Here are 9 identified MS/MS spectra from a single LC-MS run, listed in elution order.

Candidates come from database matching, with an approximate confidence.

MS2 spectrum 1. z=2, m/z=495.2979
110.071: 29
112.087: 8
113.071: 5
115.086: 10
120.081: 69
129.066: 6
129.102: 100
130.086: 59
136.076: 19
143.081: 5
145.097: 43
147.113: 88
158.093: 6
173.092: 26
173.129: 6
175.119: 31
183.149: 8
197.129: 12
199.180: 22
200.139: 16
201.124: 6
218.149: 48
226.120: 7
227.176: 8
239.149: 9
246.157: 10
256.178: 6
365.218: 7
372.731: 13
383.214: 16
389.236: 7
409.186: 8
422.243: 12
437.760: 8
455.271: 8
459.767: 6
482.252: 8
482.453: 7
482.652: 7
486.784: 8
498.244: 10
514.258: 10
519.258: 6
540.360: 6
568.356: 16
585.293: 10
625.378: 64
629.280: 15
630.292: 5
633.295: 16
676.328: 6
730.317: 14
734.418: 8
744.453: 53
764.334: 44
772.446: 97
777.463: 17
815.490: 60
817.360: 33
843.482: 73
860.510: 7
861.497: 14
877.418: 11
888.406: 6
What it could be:
1) VRQALGFAK: 99%
Mods: none | Bonds covered: 6 of 8 | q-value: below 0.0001 | Residues whose order the peaks leave open: V1-R2, Q3-A4
Identified fragments: 112.087 -> imm. R-NH3, 120.081 -> imm. F, 129.102 -> y1-H2O, 130.086 -> y1-NH3, 147.113 -> y1, 200.139 -> y2-H2O, 201.124 -> y2-NH3, 218.149 -> y2, 239.149 -> b2-NH3, 256.178 -> b2, 365.218 -> y3, 422.243 -> y4, 455.271 -> b4, 486.784 -> parent-NH3^2, 540.360 -> a5, 568.356 -> b5, 625.378 -> b6, 734.418 -> y7, 744.453 -> a7, 772.446 -> b7, 815.490 -> a8, 843.482 -> b8

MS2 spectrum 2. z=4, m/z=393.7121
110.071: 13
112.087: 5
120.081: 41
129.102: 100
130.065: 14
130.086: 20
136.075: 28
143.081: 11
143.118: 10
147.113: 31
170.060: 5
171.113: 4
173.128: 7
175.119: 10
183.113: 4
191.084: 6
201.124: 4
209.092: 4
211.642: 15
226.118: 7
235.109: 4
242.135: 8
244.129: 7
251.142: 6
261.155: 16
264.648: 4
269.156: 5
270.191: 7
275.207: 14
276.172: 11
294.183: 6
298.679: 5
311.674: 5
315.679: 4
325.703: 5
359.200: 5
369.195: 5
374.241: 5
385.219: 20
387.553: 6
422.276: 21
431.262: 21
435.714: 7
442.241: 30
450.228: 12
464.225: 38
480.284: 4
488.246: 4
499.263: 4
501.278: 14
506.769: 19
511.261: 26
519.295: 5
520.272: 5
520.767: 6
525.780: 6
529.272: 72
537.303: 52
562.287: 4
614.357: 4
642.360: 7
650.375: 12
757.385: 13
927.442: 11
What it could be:
1) LNERHYGGLTGLNK: 99%
Mods: none | Bonds covered: 7 of 13 | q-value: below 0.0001 | Residues whose order the peaks leave open: L1-G7
Identified fragments: 110.071 -> imm. H, 112.087 -> imm. R-NH3, 129.102 -> y1-H2O, 130.086 -> y1-NH3, 136.075 -> imm. Y, 147.113 -> y1, 244.129 -> y2-NH3, 261.155 -> y2, 374.241 -> y3, 431.262 -> y4, 435.714 -> b7^2, 464.225 -> b8^2, 520.767 -> b9^2, 562.287 -> b10-H2O^2, 927.442 -> b8

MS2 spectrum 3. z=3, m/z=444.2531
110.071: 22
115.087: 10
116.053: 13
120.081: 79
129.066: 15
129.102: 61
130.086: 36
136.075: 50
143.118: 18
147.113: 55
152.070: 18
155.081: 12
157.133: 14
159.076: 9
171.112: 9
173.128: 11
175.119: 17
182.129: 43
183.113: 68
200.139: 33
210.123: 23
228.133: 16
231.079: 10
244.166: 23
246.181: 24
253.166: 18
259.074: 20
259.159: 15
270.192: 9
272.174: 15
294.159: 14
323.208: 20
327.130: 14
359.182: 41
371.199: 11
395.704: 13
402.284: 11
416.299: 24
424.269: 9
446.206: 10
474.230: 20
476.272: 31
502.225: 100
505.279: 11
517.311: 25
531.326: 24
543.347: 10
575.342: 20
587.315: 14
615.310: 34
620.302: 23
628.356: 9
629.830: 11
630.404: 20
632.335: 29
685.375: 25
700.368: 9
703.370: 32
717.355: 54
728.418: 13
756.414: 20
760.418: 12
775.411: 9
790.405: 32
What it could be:
1) LRPGFGGAVTEVK: 99%
Mods: none | Bonds covered: 9 of 12 | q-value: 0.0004 | Residues whose order the peaks leave open: L1-R2, P3-G4, T10-E11
Identified fragments: 120.081 -> imm. F, 129.102 -> y1-H2O, 130.086 -> y1-NH3, 147.113 -> y1, 175.119 -> b3-H2O^2, 228.133 -> int(GAV), 246.181 -> y2, 253.166 -> b2-NH3, 270.192 -> b2, 424.269 -> b4, 476.272 -> y4, 575.342 -> y5, 628.356 -> b6, 685.375 -> b7, 728.418 -> a8, 756.414 -> b8, 760.418 -> y8

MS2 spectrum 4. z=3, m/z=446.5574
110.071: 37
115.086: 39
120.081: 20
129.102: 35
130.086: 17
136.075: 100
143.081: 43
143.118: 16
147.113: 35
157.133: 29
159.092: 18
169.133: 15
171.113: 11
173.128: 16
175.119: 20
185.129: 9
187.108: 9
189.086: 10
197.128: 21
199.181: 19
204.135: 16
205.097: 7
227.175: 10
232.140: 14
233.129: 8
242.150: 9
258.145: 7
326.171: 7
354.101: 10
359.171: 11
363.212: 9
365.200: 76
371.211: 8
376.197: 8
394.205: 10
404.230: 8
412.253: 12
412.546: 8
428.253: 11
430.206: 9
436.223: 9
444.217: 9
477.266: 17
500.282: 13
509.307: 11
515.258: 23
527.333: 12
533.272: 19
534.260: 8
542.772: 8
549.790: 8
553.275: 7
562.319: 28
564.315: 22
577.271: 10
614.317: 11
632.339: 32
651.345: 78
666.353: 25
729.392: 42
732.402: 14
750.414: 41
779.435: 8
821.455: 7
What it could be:
1) ALWSEHVAPDGR: 99%
Mods: none | Bonds covered: 8 of 11 | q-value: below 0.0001 | Residues whose order the peaks leave open: A1-L2, S4-E5, P9-D10
Identified fragments: 110.071 -> imm. H, 157.133 -> a2, 159.092 -> imm. W, 175.119 -> y1, 185.129 -> b2, 232.140 -> y2, 371.211 -> b3, 376.197 -> y7^2, 444.217 -> y4, 515.258 -> y5, 577.271 -> y10^2, 614.317 -> y6

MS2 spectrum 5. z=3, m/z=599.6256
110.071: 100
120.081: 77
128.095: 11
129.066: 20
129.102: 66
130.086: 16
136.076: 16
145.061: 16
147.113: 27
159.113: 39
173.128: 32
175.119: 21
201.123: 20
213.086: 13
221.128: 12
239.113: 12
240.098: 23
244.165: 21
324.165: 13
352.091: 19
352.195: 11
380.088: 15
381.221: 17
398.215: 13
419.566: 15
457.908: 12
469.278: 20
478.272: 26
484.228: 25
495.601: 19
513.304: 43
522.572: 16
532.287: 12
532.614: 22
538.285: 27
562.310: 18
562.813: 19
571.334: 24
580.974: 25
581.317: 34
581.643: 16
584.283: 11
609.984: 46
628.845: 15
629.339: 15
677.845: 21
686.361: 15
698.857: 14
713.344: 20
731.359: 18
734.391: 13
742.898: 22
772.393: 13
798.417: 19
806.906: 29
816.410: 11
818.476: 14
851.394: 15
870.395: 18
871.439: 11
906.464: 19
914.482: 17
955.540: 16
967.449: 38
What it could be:
1) TIHMTFVPDEEVGGHK: 90%
Mods: none | Bonds covered: 7 of 15 | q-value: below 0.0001 | Residues whose order the peaks leave open: T1-H3, M4-T5, D9-V12, G13-H15
Identified fragments: 110.071 -> imm. H, 120.081 -> imm. F, 129.102 -> y1-H2O, 130.086 -> y1-NH3, 147.113 -> y1, 324.165 -> y3-NH3, 352.195 -> b3, 398.215 -> y4, 484.228 -> y9^2, 584.283 -> b5, 713.344 -> b6-H2O, 731.359 -> b6, 870.395 -> y8, 967.449 -> y9

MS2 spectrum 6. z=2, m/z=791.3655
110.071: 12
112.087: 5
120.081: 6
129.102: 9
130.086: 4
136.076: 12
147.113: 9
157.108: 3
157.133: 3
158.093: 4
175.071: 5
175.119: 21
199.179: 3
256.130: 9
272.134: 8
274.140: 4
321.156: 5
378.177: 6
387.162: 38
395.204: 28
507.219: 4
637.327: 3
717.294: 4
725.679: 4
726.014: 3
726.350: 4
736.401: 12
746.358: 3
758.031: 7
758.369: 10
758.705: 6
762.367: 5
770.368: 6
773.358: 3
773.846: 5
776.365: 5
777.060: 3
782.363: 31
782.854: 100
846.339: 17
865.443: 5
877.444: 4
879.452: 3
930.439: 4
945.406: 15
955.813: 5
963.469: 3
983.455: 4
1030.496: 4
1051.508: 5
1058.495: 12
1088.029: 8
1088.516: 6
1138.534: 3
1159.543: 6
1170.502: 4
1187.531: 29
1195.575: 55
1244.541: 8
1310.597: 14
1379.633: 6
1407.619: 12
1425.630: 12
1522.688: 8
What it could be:
1) RDDGSWEVIEGYR: 99%
Mods: none | Bonds covered: 11 of 12 | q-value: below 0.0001 | Residues whose order the peaks leave open: G4-S5
Identified fragments: 112.087 -> imm. R-NH3, 136.076 -> imm. Y, 157.108 -> y1-H2O, 158.093 -> y1-NH3, 175.119 -> y1, 272.134 -> b2, 321.156 -> y2-NH3, 378.177 -> y3-NH3, 387.162 -> b3, 395.204 -> y3, 507.219 -> y4-NH3, 637.327 -> y5, 717.294 -> b6, 736.401 -> y6, 782.363 -> parent-H2O^2, 782.854 -> parent-NH3^2, 846.339 -> b7, 865.443 -> y7, 945.406 -> b8, 1030.496 -> a9, 1051.508 -> y8, 1058.495 -> b9, 1159.543 -> a10, 1170.502 -> b10-NH3, 1187.531 -> b10, 1195.575 -> y10, 1244.541 -> b11, 1310.597 -> y11, 1407.619 -> b12, 1425.630 -> y12

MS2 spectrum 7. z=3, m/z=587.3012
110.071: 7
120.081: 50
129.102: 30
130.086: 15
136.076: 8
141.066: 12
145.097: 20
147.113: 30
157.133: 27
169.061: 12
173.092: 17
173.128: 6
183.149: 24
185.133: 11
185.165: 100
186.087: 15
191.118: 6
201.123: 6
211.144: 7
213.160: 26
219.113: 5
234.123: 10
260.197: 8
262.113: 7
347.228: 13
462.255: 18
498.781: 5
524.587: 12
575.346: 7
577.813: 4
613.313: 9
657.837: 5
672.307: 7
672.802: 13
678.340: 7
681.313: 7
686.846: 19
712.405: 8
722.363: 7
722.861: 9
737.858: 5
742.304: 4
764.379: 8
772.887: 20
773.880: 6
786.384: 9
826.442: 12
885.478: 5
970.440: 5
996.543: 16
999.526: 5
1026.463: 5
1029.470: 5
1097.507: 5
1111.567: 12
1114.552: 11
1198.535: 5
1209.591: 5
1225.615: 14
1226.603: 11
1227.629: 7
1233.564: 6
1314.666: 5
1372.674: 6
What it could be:
1) ALNFSLDNSSSHLNLK: 90%
Mods: none | Bonds covered: 7 of 15 | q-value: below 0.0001 | Residues whose order the peaks leave open: A1-F4, S9-N14
Identified fragments: 110.071 -> imm. H, 120.081 -> imm. F, 129.102 -> y1-H2O, 130.086 -> y1-NH3, 147.113 -> y1, 157.133 -> a2, 260.197 -> y2, 657.837 -> y12^2, 722.363 -> y13-H2O^2, 722.861 -> y13-NH3^2, 885.478 -> y8, 999.526 -> y9, 1114.552 -> y10, 1227.629 -> y11, 1314.666 -> y12
Probably co-isolated: VITAFNDGLNHLDSLK [z=3] - 213.160 -> b2, 347.228 -> y3, 462.255 -> y4, 826.442 -> y7, 996.543 -> y9, 1111.567 -> y10, 1225.615 -> y11

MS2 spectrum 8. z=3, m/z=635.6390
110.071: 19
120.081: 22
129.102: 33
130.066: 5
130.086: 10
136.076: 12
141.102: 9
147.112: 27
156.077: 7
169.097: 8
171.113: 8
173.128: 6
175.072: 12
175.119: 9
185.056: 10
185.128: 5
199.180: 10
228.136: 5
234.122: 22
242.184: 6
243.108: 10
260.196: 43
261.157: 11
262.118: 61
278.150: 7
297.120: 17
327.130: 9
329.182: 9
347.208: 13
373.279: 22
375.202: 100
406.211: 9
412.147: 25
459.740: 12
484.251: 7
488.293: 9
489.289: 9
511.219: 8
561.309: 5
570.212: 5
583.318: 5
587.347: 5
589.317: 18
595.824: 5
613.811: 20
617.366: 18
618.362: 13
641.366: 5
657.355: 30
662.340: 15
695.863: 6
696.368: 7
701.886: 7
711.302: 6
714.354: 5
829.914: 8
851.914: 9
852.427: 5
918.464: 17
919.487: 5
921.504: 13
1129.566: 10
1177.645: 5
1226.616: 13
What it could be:
1) [Gln->pyro-Glu]-QGQDVAPPPNPGDQIFNK: 99%
Mods: cyclisation to pyroglutamate on the N-terminus | Bonds covered: 9 of 17 | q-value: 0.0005 | Residues whose order the peaks leave open: Q1-Q3, P9-N10, P11-F16
Identified fragments: 120.081 -> imm. F, 129.102 -> y1-H2O, 130.086 -> y1-NH3, 147.112 -> y1, 261.157 -> y2, 297.120 -> b3, 375.202 -> int(IFN), 406.211 -> int(PPPN), 412.147 -> b4, 459.740 -> y8^2, 511.219 -> b5, 613.811 -> y11^2, 662.340 -> y12^2, 918.464 -> y8, 1129.566 -> y10, 1226.616 -> y11

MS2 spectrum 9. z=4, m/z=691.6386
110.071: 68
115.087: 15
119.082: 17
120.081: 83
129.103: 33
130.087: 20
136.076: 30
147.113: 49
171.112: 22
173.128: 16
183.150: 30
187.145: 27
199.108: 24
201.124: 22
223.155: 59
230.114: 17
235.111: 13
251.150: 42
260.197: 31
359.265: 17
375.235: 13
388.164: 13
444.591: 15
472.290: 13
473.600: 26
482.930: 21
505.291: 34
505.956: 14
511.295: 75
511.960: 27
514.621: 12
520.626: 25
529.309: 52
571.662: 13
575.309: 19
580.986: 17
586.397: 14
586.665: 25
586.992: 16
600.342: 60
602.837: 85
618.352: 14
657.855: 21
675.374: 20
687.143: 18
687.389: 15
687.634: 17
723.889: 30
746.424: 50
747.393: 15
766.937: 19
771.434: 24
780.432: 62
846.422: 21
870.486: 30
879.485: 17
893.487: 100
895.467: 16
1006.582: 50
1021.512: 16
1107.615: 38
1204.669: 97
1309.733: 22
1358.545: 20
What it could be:
1) HISLRNEGNKPLSLPTIFC[Carbamidomethyl]NIVLK: 99%
Mods: carbamidomethylation on C19 | Bonds covered: 13 of 23 | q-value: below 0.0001 | Residues whose order the peaks leave open: H1-I2, S3-N9, P11-S13, N20-I21
Identified fragments: 110.071 -> imm. H, 120.081 -> imm. F, 129.103 -> y1-H2O, 130.087 -> y1-NH3, 147.113 -> y1, 171.112 -> int(PT-CO), 173.128 -> int(IS-CO), 199.108 -> int(PT), 201.124 -> int(IS), 223.155 -> a2, 251.150 -> b2, 260.197 -> y2, 359.265 -> y3, 388.164 -> int(C[Carbamidomethyl]NI), 482.930 -> b13^3, 520.626 -> b14^3, 575.309 -> b10^2, 586.397 -> y5, 586.665 -> b16^3, 602.837 -> y10^2, 687.143 -> parent-H2O^4, 687.389 -> parent-NH3^4, 687.634 -> parent-NH3^4 isotope, 723.889 -> b13^2, 746.424 -> y6, 771.434 -> b14-H2O^2, 780.432 -> b14^2, 870.486 -> b16-H2O^2, 879.485 -> b16^2, 893.487 -> y7, 1006.582 -> y8, 1021.512 -> b9, 1107.615 -> y9, 1204.669 -> y10

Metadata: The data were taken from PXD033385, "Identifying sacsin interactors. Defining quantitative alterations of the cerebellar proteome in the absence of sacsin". The study covers Homo sapiens and Mus musculus. Sample details: strain: C57BL/6; material: cerebellum; genotype: wild type; extract: whole tissue lysate (8 M urea); method: Orbitrap Exploris 480. Enzyme used for proteolysis: trypsin. Ion dissociation was performed by HCD.